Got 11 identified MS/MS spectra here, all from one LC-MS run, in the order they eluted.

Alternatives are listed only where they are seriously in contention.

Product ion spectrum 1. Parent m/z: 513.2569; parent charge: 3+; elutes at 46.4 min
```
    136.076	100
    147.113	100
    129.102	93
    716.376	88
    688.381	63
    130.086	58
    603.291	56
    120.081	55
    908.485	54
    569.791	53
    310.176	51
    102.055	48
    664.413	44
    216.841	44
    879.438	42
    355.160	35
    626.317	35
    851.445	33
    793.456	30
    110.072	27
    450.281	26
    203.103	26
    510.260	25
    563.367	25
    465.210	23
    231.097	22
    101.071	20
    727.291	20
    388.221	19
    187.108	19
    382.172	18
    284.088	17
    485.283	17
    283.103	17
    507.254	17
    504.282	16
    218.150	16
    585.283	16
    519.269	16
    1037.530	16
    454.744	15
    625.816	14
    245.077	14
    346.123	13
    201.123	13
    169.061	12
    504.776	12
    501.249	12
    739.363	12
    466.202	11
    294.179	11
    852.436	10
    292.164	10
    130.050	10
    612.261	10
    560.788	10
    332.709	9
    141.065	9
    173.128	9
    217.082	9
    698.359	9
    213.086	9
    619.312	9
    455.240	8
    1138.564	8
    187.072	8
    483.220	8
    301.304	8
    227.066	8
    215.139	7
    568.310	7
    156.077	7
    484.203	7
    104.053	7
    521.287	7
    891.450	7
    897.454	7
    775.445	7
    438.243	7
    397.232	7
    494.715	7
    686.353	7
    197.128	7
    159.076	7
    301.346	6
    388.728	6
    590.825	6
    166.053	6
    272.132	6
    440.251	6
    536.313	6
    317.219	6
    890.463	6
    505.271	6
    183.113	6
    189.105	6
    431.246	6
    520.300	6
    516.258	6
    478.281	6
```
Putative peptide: QGDVTEDETIRFK (prob. 99%)
Mass error: +4.5 ppm
Matched peaks: 101.07 a1, 102.06 E immonium, 120.08 F immonium, 129.10 y1-H2O, 130.09 y1-NH3, 147.11 y1, 169.06 b2-NH3, 283.10 b3-H2O, 284.09 b3-NH3, 294.18 y2, 332.71 y5²⁺, 346.12 internal-TED, 382.17 b4-H2O, 388.22 y6-H2O²⁺, 397.23 y6²⁺, 450.28 y3, 454.74 y7²⁺, 483.22 b5-H2O, 484.20 b5-NH3, 507.25 prec-H2O³⁺, 510.26 y8-H2O²⁺, 519.27 y8²⁺, 560.79 y9-H2O²⁺, 563.37 y4, 569.79 y9²⁺, 612.26 b6-H2O, 664.41 y5, 727.29 b7-H2O, 775.45 y6-H2O, 793.46 y6, 890.46 y7-H2O, 891.45 y7-NH3, 908.49 y7, 1037.53 y8, 1138.56 y9
Probably mixed in: RDIMSIYK (2+), giving 310.18 y2, 516.26 b4, 603.29 b5, 716.38 b6, 879.44 b7

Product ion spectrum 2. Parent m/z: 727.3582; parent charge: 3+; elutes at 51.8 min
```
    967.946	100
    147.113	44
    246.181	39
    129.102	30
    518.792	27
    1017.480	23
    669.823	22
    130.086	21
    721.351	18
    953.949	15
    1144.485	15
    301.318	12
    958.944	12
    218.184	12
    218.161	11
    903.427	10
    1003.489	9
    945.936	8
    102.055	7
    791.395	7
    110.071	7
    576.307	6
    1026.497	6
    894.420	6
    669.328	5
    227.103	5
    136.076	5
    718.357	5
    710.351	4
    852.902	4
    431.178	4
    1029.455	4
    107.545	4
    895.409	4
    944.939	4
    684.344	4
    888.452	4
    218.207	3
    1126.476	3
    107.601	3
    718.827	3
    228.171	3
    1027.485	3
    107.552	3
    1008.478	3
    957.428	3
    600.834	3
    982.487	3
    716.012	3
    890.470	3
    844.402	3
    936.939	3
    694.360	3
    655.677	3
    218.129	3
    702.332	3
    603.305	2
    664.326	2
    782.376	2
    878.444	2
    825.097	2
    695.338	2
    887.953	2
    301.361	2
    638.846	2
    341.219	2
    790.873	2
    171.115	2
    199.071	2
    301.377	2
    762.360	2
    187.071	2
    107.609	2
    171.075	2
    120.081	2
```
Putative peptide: ESGNGRELGEDGLRAYTEVK (prob. 90%)
Mass error: +1.0 ppm
Matched peaks: 102.06 a1, 129.10 y1-H2O, 130.09 y1-NH3, 136.08 Y immonium, 147.11 y1, 171.12 internal-LG, 187.07 internal-GE, 199.07 b2-H2O, 228.17 y2-H2O, 246.18 y2, 518.79 y9²⁺, 576.31 y10²⁺, 684.34 y19³⁺, 721.35 prec-H2O³⁺, 762.36 b15-H2O²⁺, 852.90 b16²⁺, 887.95 y16-H2O²⁺, 888.45 y16-NH3²⁺, 894.42 b17-H2O²⁺, 903.43 b17²⁺, 958.94 b18-H2O²⁺, 967.95 b18²⁺, 982.49 y18²⁺, 1008.48 b19-H2O²⁺, 1017.48 b19²⁺, 1029.46 b10, 1126.48 b11-H2O, 1144.49 b11

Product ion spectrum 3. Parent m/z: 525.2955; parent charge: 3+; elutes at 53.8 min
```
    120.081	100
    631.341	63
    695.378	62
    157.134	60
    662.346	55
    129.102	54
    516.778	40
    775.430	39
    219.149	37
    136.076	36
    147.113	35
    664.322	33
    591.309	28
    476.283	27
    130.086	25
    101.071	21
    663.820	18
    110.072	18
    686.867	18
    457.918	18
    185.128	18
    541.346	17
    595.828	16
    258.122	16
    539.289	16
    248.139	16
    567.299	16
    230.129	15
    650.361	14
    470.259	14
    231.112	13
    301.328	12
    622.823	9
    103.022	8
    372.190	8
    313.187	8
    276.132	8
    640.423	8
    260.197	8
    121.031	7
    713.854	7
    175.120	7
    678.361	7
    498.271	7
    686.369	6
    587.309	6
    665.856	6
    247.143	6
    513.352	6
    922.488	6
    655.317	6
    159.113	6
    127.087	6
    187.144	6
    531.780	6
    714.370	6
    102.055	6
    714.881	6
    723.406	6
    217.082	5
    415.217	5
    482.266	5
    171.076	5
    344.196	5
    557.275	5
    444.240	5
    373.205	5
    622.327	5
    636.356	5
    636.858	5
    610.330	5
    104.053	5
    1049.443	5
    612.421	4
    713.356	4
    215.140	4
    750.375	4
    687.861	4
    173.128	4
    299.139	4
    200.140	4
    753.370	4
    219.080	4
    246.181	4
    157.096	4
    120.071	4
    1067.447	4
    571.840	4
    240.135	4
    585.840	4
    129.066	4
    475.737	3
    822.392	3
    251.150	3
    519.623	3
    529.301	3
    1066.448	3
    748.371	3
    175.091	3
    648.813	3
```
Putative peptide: AIQALNGRWFGGRK (prob. 90%)
Mass error: +0.6 ppm
Matched peaks: 101.07 Q immonium, 120.08 F immonium, 129.10 y1-H2O, 130.09 y1-NH3, 147.11 y1, 157.13 a2, 185.13 b2, 313.19 b3, 482.27 y8²⁺, 519.62 prec-NH3³⁺, 539.29 y9²⁺, 595.83 y10²⁺, 650.36 b7-H2O, 686.87 y12-NH3²⁺, 695.38 y12²⁺

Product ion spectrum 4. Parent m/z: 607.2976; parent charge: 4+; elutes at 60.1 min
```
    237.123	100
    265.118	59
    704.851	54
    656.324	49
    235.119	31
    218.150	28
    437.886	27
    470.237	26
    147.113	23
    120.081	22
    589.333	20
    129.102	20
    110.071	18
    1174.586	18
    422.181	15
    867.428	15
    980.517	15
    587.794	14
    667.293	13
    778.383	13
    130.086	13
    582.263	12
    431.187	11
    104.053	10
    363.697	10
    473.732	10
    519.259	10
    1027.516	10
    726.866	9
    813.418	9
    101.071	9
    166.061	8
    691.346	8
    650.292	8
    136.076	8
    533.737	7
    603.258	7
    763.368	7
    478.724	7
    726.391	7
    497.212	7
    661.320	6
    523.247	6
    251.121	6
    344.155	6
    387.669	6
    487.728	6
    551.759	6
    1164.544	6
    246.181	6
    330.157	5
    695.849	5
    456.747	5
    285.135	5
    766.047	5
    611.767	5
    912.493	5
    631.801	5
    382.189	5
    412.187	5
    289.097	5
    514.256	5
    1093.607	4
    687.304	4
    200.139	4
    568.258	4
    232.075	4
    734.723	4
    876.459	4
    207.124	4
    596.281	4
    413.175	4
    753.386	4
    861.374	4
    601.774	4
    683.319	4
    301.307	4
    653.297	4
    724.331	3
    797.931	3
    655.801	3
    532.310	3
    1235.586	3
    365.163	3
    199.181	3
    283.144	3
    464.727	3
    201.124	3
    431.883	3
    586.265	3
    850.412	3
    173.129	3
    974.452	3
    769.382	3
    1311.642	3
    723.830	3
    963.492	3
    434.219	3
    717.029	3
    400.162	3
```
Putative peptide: MFDRHSSLAGCQIINYRTDAK (prob. 99%)
Mass error: -0.7 ppm
Matched peaks: 101.07 Q immonium, 104.05 M immonium, 110.07 H immonium, 120.08 F immonium, 129.10 y1-H2O, 130.09 y1-NH3, 136.08 Y immonium, 147.11 y1, 200.14 y2-H2O, 201.12 y2-NH3, 218.15 y2, 232.08 internal-AGC, 251.12 a2, 289.10 internal-GCQ, 344.16 b5²⁺, 387.67 b6²⁺, 422.18 b7-H2O²⁺, 431.19 b7²⁺, 434.22 y4, 478.72 b8-H2O²⁺, 487.73 b8²⁺, 523.25 b9²⁺, 551.76 b10²⁺, 603.26 b11²⁺, 667.29 b12²⁺, 687.30 b5, 691.35 y12²⁺, 723.83 b13²⁺, 724.33 b13²⁺ isotope, 726.87 y13²⁺, 753.39 y6, 850.41 y7-NH3, 861.37 b7, 867.43 y7, 963.49 y8-NH3, 974.45 b8, 980.52 y8, 1093.61 y9
Probably mixed in: TYFPHFDVSHGSAQVK (3+), giving 246.18 y2, 265.12 b2, 412.19 b3, 532.31 y5, 589.33 y6, 726.39 y7, 813.42 y8, 912.49 y9, 1027.52 y10, 1174.59 y11, 1311.64 y12

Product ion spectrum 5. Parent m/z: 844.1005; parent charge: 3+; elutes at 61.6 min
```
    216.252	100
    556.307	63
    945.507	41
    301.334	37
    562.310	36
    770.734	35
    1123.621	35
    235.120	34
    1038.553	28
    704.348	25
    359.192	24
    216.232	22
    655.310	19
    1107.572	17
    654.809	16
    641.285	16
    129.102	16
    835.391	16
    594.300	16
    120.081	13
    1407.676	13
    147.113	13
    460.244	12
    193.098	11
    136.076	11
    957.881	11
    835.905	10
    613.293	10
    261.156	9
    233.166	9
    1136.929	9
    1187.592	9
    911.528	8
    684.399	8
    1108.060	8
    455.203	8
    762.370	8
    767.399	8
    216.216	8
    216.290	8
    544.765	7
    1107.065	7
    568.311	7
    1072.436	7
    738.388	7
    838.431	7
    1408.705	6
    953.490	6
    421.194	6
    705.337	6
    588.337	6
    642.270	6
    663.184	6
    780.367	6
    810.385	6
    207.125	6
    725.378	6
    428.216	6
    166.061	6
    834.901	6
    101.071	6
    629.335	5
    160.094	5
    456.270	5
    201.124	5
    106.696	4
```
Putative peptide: GYPHWPARVDEVPDGAVKPPTNK (prob. 90%)
Mass error: +1.3 ppm
Matched peaks: 129.10 y1-H2O, 136.08 Y immonium, 147.11 y1, 193.10 a2, 261.16 y2, 455.20 b4, 456.27 y9²⁺, 556.31 y5, 562.31 y11²⁺, 568.31 internal-PDGAVK, 613.29 a5, 641.29 b5, 654.81 b11²⁺, 655.31 b11²⁺ isotope, 684.40 y6, 704.35 b12²⁺, 725.38 y14-NH3²⁺, 738.39 y20³⁺, 770.73 y21³⁺, 810.39 b14²⁺, 838.43 prec-NH3³⁺, 911.53 y9, 945.51 y18²⁺, 1038.55 y19²⁺, 1107.07 y20²⁺, 1107.57 y20²⁺ isotope, 1123.62 y11, 1407.68 b12

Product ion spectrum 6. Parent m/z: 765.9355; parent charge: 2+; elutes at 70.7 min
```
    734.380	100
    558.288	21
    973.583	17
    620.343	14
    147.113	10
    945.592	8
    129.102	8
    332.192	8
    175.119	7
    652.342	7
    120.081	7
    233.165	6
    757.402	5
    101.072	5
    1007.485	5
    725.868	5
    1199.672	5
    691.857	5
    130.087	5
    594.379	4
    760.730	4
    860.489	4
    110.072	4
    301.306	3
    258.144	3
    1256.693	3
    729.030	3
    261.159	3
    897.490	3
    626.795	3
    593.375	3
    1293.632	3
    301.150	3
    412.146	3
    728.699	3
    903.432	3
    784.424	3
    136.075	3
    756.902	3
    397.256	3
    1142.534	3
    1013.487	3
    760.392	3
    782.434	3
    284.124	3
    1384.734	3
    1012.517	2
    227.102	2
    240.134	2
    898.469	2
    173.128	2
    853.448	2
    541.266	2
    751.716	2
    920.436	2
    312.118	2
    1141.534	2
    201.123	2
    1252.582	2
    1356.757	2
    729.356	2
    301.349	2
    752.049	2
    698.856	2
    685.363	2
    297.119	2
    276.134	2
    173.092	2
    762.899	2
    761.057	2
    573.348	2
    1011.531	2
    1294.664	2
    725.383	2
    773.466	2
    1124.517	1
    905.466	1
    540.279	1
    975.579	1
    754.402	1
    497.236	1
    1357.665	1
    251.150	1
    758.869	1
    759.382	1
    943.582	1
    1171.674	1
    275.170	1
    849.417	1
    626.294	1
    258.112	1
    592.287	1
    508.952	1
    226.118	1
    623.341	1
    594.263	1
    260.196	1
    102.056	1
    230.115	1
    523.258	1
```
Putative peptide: GTVIRVFSIPEGQK (prob. 99%)
Mass error: -0.1 ppm
Matched peaks: 101.07 Q immonium, 102.06 E immonium, 120.08 F immonium, 129.10 y1-H2O, 130.09 y1-NH3, 147.11 y1, 240.13 b3-H2O, 258.14 b3, 275.17 y2, 284.12 internal-PEG, 332.19 y3, 540.28 y5-H2O, 541.27 y5-NH3, 558.29 y5, 620.34 b12-NH3²⁺, 773.47 b7, 860.49 b8, 905.47 y8, 973.58 b9, 1171.67 a11, 1199.67 b11, 1256.69 b12, 1356.76 a13, 1384.73 b13

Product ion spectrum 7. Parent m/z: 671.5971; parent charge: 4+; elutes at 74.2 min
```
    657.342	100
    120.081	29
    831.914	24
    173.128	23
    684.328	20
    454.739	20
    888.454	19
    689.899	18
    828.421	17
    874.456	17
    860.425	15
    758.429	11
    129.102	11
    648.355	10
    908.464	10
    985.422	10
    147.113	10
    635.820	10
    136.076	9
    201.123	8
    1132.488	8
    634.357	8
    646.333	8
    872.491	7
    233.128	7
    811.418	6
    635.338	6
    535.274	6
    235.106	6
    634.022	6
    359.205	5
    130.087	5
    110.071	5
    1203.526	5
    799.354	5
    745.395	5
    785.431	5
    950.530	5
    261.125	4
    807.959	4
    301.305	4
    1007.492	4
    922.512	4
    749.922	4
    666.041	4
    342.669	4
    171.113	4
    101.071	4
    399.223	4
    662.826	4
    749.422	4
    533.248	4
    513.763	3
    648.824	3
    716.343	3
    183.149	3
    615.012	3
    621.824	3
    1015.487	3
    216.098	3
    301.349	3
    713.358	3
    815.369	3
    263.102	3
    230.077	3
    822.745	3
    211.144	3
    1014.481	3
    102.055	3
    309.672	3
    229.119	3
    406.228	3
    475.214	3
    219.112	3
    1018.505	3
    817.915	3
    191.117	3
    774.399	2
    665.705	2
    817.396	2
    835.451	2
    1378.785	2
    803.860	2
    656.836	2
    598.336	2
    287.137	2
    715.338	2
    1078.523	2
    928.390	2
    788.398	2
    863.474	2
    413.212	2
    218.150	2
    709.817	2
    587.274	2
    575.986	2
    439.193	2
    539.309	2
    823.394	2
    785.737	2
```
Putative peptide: TVESRQAQDLARSYGIPYIETSAK (prob. 90%)
Mass error: -0.7 ppm
Matched peaks: 101.07 Q immonium, 102.06 E immonium, 129.10 y1-H2O, 130.09 y1-NH3, 136.08 Y immonium, 147.11 y1, 173.13 a2, 201.12 b2, 218.15 y2, 342.67 b6-NH3²⁺, 406.23 y4, 454.74 y8²⁺, 535.27 y5, 648.36 y6, 684.33 b6-NH3, 713.36 b13-NH3²⁺, 811.42 y7, 822.75 b22³⁺, 823.39 b15-NH3²⁺, 828.42 y22³⁺, 831.91 b15²⁺, 888.45 b16²⁺, 908.46 y8, 1015.49 b9, 1018.51 b18²⁺
Probably mixed in: FNRDLVDFASTSQAFGEDPSSHEK (4+), giving 413.21 y3, 533.25 b4, 587.27 y5, 646.33 b5, 745.40 b6, 799.35 y7, 860.43 b7, 985.42 y9, 1007.49 b8, 1078.52 b9, 1132.49 y10, 1203.53 y11

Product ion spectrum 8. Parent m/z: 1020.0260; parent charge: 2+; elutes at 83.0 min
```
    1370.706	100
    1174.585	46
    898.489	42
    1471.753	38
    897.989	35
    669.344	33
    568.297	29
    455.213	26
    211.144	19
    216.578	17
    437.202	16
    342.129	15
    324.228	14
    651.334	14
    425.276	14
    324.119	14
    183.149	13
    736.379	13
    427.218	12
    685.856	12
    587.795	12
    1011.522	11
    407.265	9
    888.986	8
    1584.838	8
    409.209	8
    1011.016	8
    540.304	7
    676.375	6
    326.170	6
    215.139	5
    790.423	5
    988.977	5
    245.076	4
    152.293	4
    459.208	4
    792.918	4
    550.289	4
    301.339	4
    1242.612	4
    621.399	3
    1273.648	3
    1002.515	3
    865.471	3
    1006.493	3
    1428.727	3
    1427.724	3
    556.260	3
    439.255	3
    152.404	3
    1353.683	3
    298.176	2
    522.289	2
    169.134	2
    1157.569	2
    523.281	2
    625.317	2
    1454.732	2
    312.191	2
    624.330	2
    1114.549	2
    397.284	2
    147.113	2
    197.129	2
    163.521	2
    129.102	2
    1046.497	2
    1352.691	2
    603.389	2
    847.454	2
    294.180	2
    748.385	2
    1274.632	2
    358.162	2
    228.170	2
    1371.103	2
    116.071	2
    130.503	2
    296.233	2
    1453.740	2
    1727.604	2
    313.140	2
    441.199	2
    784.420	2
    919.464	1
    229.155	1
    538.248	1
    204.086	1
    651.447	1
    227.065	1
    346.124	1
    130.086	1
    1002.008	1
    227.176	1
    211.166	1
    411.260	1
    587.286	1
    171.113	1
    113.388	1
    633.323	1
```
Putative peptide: EDPLLTPVPASENPFREK (prob. 99%)
Mass error: +0.2 ppm
Matched peaks: 129.10 y1-H2O, 130.09 y1-NH3, 147.11 y1, 169.13 internal-PV-CO, 183.15 internal-PL-CO, 197.13 internal-PV, 211.14 internal-PL, 215.14 internal-LT, 227.07 b2-H2O, 227.18 internal-LL, 245.08 b2, 294.18 internal-PVP, 298.18 internal-TPV, 312.19 internal-LTP, 324.12 b3-H2O, 324.23 internal-PLL, 326.17 internal-DPL, 342.13 b3, 411.26 internal-LTPV, 425.28 internal-PLLT, 427.22 a4, 437.20 b4-H2O, 439.26 internal-DPLL, 455.21 b4, 540.30 a5, 550.29 b5-H2O, 568.30 b5, 587.80 y10²⁺, 621.40 internal-PLLTPV, 651.33 b6-H2O, 669.34 b6, 676.38 y5, 685.86 y12²⁺, 736.38 y13²⁺, 748.39 b7-H2O, 790.42 y6, 792.92 y14²⁺, 847.45 b8-H2O, 865.47 b8, 888.99 y16-H2O²⁺, 897.99 y16²⁺, 898.49 y16²⁺ isotope, 919.46 y7, 1006.49 y8, 1011.02 prec-H2O²⁺, 1011.52 prec-H2O²⁺ isotope, 1174.59 y10, 1273.65 y11, 1352.69 y12-H2O, 1353.68 y12-NH3, 1370.71 y12, 1453.74 y13-H2O, 1454.73 y13-NH3, 1471.75 y13, 1584.84 y14

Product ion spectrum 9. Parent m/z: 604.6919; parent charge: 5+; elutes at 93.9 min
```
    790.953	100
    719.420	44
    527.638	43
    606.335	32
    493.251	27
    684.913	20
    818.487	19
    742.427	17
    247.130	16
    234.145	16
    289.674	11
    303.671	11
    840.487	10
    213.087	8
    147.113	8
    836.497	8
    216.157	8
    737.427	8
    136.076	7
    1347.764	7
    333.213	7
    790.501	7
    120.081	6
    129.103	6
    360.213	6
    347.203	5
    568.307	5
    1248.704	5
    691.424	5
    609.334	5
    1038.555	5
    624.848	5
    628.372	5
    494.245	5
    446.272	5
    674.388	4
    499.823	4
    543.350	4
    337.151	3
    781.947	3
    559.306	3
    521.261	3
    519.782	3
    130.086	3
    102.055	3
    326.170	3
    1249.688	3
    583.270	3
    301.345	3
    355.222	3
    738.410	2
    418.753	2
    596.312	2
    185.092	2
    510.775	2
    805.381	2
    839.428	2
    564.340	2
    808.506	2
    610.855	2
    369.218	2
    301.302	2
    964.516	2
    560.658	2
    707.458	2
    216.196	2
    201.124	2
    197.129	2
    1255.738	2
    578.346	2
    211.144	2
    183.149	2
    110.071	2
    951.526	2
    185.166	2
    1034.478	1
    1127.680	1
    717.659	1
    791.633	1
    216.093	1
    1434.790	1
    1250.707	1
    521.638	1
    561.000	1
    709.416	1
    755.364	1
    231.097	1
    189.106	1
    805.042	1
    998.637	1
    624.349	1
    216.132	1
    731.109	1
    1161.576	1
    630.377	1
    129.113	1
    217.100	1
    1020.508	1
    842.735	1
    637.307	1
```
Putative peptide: ICDFGLARVADPDHDHTGFLTEYVATR (prob. 90%)
Mass error: -2.1 ppm
Matched peaks: 102.06 E immonium, 110.07 H immonium, 120.08 F immonium, 129.11 R immonium, 136.08 Y immonium, 189.11 a2, 217.10 b2, 347.20 y3, 446.27 y4, 609.33 y5, 755.36 y13²⁺, 839.43 y7, 1034.48 b19²⁺, 1161.58 b11
Probably mixed in: EPQRLLVPDIQEIRVSPIVSK (4+), giving 147.11 y1, 234.15 y2, 333.21 y3, 543.35 y5, 624.35 b5, 630.38 y6, 737.43 b6, 836.50 b7, 998.64 y9, 1127.68 y10, 1255.74 y11

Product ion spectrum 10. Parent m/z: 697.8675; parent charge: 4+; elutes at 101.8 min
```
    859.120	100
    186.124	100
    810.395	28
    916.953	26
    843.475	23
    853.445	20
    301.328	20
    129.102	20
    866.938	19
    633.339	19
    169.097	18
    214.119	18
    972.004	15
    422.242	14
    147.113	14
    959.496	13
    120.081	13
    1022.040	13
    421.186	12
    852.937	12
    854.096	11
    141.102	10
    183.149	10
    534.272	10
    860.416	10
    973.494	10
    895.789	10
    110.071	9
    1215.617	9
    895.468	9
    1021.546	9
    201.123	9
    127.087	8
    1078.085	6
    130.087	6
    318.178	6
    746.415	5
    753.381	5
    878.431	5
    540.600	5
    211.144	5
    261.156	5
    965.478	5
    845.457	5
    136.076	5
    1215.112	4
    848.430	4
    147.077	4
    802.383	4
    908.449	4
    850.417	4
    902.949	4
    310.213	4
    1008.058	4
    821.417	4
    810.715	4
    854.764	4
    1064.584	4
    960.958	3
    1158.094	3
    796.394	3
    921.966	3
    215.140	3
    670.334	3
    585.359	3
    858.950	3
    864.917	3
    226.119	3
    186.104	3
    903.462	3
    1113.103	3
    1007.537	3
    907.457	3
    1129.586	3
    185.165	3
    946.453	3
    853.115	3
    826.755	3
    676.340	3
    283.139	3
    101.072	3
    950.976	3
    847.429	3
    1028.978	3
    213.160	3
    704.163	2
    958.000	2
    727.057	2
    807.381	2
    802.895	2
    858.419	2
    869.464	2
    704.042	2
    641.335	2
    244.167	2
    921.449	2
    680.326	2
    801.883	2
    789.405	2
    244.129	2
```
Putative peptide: NVPNWHRDLVRVCENIPIVLCGNK (prob. 90%)
Mass error: -0.6 ppm
Matched peaks: 110.07 H immonium, 129.10 y1-H2O, 130.09 y1-NH3, 147.11 y1, 183.15 internal-IP-CO, 185.17 internal-LV-CO, 186.12 a2, 211.14 internal-IP, 213.16 internal-LV, 214.12 b2, 244.13 y2-NH3, 261.16 y2, 310.21 internal-PIV, 318.18 y3, 421.19 y4, 422.24 y8²⁺, 534.27 y5, 633.34 y6, 746.42 y7, 843.48 y8, 859.12 y22³⁺, 908.45 b15-NH3²⁺, 916.95 b15²⁺, 973.49 b16²⁺

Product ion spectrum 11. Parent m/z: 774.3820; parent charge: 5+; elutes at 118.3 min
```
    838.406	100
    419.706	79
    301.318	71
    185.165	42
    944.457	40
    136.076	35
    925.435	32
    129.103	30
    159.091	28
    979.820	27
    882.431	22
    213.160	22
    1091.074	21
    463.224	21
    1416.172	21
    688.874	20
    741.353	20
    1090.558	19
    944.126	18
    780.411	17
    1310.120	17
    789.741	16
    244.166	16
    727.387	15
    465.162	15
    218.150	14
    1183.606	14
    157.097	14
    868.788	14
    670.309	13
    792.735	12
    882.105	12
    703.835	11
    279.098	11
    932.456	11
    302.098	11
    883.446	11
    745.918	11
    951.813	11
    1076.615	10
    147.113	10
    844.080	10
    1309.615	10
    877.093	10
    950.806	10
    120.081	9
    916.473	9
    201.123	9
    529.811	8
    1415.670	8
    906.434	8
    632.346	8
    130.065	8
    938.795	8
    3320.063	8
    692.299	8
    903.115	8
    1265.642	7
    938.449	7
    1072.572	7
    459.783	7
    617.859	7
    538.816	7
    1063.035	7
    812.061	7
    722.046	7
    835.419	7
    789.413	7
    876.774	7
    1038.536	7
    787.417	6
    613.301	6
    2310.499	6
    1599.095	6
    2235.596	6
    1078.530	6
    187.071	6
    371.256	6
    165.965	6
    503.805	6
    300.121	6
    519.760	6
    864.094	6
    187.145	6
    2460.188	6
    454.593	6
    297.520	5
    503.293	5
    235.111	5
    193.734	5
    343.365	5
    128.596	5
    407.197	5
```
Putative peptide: LVLIRHGESAWNLENRFSGWYDADLSPAGHEEAK (prob. 90%)
Mass error: -0.7 ppm
Matched peaks: 120.08 F immonium, 129.10 y1-H2O, 136.08 Y immonium, 147.11 y1, 159.09 W immonium, 185.17 a2, 187.07 internal-GE, 201.12 y2-NH3, 213.16 b2, 218.15 y2, 279.10 internal-YD, 302.10 internal-DAD, 419.71 y8²⁺, 459.78 b8²⁺, 463.22 y9²⁺, 465.16 internal-YDAD, 503.29 b9²⁺, 519.76 y10²⁺, 529.81 b10-H2O²⁺, 538.82 b10²⁺, 613.30 y5, 670.31 y6, 688.87 b12²⁺, 727.39 b19³⁺, 741.35 y7, 789.41 b20³⁺, 789.74 b20³⁺ isotope, 838.41 y8, 882.11 b22³⁺, 925.44 y9, 944.13 b24³⁺, 944.46 b24³⁺ isotope, 1038.54 y10, 1076.62 b10, 1090.56 b19²⁺, 1183.61 b20²⁺, 1415.67 b24²⁺, 1416.17 b24²⁺ isotope

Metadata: Material from Mus musculus was analysed. Label-free total protein approach proteomics comparing young (1 month) and aged (22 month) mouse brains. Hippocampus, frontal cortex and cerebellum from five animals per age group were analysed to assess age-related changes in energy metabolism and neurotransmission proteins. Digestion: trypsin. Fragmentation: HCD; instrument: Q Exactive HF.